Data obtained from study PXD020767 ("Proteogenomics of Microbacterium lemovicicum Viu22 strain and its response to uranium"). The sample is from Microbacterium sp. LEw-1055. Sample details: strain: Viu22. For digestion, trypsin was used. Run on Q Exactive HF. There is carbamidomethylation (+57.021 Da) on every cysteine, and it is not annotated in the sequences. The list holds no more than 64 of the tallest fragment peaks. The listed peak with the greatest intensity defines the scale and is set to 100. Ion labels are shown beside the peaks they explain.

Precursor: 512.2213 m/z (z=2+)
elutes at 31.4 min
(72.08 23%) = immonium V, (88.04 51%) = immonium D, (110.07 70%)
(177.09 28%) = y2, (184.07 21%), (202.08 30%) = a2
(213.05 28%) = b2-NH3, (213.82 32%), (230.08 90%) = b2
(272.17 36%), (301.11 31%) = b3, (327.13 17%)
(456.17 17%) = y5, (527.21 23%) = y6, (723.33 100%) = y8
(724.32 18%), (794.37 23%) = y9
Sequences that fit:
  NDAPVAEGASA, carrying a sodium ion in place of a proton (+21.982 Da) at an undetermined site: good
Neutral mass: 1022.428 Da